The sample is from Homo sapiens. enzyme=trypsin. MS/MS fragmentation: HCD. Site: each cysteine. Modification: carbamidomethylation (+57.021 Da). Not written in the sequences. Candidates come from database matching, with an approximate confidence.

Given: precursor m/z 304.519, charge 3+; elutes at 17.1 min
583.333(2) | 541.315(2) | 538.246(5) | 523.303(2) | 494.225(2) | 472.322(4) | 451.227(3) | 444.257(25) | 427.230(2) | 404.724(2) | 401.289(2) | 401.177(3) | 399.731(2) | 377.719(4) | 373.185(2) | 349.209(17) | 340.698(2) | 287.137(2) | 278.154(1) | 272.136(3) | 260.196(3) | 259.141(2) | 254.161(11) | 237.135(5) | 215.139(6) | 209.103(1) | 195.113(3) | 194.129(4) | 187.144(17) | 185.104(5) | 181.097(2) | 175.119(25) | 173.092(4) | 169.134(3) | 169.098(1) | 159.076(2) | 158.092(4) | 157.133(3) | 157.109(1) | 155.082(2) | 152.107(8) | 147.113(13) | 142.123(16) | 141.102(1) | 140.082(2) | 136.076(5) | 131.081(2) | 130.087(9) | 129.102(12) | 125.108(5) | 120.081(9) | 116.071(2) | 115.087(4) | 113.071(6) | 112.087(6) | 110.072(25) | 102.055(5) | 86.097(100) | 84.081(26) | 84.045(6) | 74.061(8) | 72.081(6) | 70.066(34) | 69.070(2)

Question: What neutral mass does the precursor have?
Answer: It is 910.535 Da, since (m/z − 1.00728) × 3 gives that value.

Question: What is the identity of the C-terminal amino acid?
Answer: That is arginine (R).

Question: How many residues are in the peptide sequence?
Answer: Its length is 8 residues.

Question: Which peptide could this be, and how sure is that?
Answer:
  LTPRPATR, 98%

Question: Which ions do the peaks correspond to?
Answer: 175.12 -> y1 | 444.26 -> y4 | 349.21 -> y6++ | 399.73 -> y7++ | 215.14 -> b2 | 157.11 -> y1-H2O | 158.09 -> y1-NH3 | 259.14 -> y2-NH3 | 427.23 -> y4-NH3 | 583.33 -> y5-NH3 | 340.70 -> y6-NH3++ | 187.14 -> a2 | 141.10 -> int PA-CO | 155.08 -> int AT-H2O | 169.10 -> int PA | 173.09 -> int AT | 254.16 -> int PR | 70.07 -> immonium P | 74.06 -> immonium T | 86.10 -> immonium L/I | 112.09 -> immonium R-NH3

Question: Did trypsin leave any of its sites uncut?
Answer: No site was missed.

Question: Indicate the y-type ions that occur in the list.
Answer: y1, y4, y6 and y7.